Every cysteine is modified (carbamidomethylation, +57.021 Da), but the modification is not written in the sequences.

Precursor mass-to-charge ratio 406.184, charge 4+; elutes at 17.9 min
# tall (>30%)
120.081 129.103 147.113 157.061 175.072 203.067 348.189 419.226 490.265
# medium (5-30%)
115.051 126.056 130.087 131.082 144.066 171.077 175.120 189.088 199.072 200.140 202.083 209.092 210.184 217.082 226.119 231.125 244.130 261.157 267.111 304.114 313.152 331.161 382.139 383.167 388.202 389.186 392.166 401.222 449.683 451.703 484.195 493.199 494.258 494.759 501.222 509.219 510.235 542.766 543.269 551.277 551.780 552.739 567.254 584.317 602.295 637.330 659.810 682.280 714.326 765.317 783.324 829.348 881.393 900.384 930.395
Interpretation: SDTN(deam)GKHEDFAASNK
Confidence in the match: highly likely
PTMs: deamidation on N4 | Monoisotopic mass: 1620.7016 Da | Explained intensity: 60% | Bond coverage: 9 of 14
Interpreted peaks: 120.08 [F immonium], 129.10 [y1-H2O], 130.09 [y1-NH3], 131.08 [y2^2+], 147.11 [y1], 175.07 [a2], 189.09 [DT-CO internal], 199.07 [DT-H2O internal], 202.08 [SN internal], 203.07 [b2], 217.08 [DT internal], 244.13 [y2-NH3], 261.16 [y2], 267.11 [HE internal], 304.11 [b3], 331.16 [y3-NH3], 348.19 [y3], 382.14 [HED internal], 419.23 [y4], 484.20 [b9-H2O^2+], 490.27 [y5], 493.20 [b9^2+], 501.22 [y9-NH3^2+], 510.24 [KHED internal], 602.30 [y11^2+], 637.33 [y6], 659.81 [y12^2+]

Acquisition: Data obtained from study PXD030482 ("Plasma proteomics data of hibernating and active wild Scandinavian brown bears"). Material from Ursus arctos arctos was analysed. Sample conditions: material: blood plasma (EDTA); extract: 50K MWCO filter permeate. Enzyme: trypsin. Fragmentation was carried out by HCD, with Q Exactive HF as the instrument.